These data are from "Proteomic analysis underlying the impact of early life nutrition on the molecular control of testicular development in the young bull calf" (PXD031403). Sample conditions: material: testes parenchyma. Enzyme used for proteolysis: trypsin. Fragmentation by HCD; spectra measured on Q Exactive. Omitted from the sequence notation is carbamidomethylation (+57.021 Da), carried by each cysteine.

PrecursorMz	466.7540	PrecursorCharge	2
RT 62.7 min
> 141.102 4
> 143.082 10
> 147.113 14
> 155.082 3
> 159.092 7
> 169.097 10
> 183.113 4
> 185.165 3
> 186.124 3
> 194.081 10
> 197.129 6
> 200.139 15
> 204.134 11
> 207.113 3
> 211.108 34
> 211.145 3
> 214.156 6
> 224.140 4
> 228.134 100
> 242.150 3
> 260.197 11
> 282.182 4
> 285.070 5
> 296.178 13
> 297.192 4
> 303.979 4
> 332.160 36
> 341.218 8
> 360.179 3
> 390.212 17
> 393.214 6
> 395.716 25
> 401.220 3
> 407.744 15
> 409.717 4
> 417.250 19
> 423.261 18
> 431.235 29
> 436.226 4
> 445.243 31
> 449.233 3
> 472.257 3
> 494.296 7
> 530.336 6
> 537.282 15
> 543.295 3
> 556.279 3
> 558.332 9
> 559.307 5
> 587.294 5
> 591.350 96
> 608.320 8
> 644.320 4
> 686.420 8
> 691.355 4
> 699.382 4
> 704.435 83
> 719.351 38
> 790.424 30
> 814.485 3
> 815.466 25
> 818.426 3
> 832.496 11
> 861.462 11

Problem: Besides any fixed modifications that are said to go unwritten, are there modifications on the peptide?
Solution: Yes, this peptide carries dehydration on T4.

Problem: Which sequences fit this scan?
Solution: AAVT[-18.0106]AFWGK
Certainty: 90%

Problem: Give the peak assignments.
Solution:
y1 147.113
y2 204.134
y3 390.212
y4 537.282
y5 608.320
y6 691.355
y7 790.424
y7++ 395.716
y8 861.462
y8++ 431.235
b2 143.082
b3 242.150
b6 543.295
y2-H2O 186.124
b3-H2O 224.140
a3 214.156
int VT[-18.0106]AF 401.220
imm. W 159.092